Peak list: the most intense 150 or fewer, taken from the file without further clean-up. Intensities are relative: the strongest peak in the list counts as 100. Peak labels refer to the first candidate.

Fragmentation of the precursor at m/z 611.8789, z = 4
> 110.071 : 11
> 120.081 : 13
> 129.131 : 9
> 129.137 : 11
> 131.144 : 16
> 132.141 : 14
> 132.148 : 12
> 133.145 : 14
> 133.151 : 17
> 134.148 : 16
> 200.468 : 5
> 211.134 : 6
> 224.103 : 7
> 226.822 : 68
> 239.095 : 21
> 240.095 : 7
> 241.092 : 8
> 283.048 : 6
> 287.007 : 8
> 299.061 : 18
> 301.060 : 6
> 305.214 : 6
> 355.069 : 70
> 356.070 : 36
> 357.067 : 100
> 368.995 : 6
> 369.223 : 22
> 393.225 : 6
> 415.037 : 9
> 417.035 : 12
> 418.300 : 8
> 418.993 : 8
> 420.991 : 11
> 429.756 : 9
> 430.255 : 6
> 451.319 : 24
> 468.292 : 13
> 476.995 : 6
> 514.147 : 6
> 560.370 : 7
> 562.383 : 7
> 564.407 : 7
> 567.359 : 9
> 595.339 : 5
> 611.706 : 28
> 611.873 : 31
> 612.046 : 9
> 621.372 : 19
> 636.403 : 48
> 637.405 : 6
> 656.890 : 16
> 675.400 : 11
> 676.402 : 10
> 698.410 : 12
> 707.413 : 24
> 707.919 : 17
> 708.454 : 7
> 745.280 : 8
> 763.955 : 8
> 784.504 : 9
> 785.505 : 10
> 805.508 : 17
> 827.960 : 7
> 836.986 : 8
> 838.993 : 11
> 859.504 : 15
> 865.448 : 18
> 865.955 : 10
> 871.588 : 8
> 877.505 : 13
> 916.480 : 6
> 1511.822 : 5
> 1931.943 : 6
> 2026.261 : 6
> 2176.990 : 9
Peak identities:
y1 451.319
y2 564.407
y4 708.454
y5 805.508
b5 2+ 621.372
b6 2+ 656.890
b7 2+ 707.413
b8 2+ 763.955
b7-H2O 2+ 698.410
p 4+ 611.873
imm. F 120.081
cleaved tag 305.214
tag reporter 129.131
tag reporter 129.137
tag reporter 131.144
tag reporter 132.141
tag reporter 132.148
tag reporter 133.145
tag reporter 133.151
tag reporter 134.148
b7 2+ M+1 707.919
Candidates, best first:
1) (tmtpro)-K(tmtpro)LFEDATLIPSGLK(tmtpro) [99%]
PTMs: a TMTpro tag on the N-terminus, a TMTpro tag on K1 and a TMTpro tag on K14; Molecular formula: C95[13C]21H193N19[15N]6O30; Theoretical neutral mass: 2443.4872 Da; Precursor mass error: -0.3 ppm; Share of listed intensity explained: 28%; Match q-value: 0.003; Measured neutral mass: 2443.486 Da
Likely interfering peptide: (tmtpro)-LIGGLIMTHSDDNGFVVPPR/4 at m/z 611.33, with y3 369.223, y4 468.292, y5 567.359, b6 871.588

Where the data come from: Digestion was done with trypsin. The peptides were measured on Orbitrap Fusion Lumos.